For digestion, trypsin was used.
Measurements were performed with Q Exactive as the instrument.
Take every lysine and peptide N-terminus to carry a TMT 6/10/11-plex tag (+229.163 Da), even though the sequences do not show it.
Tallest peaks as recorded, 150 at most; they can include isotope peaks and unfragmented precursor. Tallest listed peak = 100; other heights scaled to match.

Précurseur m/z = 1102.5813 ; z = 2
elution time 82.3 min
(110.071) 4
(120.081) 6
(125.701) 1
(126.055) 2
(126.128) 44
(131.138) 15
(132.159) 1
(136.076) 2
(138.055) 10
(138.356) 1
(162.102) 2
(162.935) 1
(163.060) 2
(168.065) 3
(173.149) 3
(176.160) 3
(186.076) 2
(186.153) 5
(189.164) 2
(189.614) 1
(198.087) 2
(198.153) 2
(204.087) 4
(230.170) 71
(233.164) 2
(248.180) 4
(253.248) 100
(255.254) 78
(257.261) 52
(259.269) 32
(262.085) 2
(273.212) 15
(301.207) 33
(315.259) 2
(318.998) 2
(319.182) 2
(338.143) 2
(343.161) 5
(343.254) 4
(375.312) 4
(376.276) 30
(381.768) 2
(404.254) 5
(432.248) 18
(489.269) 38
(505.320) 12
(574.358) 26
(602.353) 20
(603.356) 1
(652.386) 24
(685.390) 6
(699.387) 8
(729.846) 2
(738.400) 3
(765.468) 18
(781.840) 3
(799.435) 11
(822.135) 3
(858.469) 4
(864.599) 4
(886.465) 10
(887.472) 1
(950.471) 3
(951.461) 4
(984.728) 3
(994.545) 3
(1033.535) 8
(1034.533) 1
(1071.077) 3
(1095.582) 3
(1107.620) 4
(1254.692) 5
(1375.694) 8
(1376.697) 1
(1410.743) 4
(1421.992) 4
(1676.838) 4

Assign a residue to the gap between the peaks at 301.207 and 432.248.
The gap equals 131.041 and corresponds to methionine (M), which has a residue mass of 131.040.

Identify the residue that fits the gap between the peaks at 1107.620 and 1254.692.
The peaks are 147.072 apart, matching phenylalanine (F) with residue mass 147.068.

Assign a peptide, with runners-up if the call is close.
AMGIM(ox)NSFINDIFEK
Est. probability: 99%
Also possible: none close

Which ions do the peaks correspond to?
mz,ion
120.081,Imm-F
126.128,tag reporter
131.138,tag reporter
230.170,intact tag
273.212,a1
301.207,b1
343.161,int. IND
376.276,y1
404.254,a2
432.248,b2
489.269,b3
505.320,y2
574.358,a4
602.353,b4
603.356,b4 isotope
652.386,y3
685.390,b5-CH4SO
765.468,y4
799.435,b6-CH4SO
886.465,b7-CH4SO
887.472,b7-CH4SO isotope
950.471,b7
994.545,y6
1033.535,b8-CH4SO
1034.533,b8-CH4SO isotope
1107.620,y7
1254.692,y8
1375.694,b11-CH4SO
1376.697,b11-CH4SO isotope

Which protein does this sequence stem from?
Histone H2B (Fragments) (HIS2B, Q99285, Pisum sativum), residues 53 to 67 (shared; other genes: 21).

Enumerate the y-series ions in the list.
y1, y2, y3, y4, y6, y7 and y8.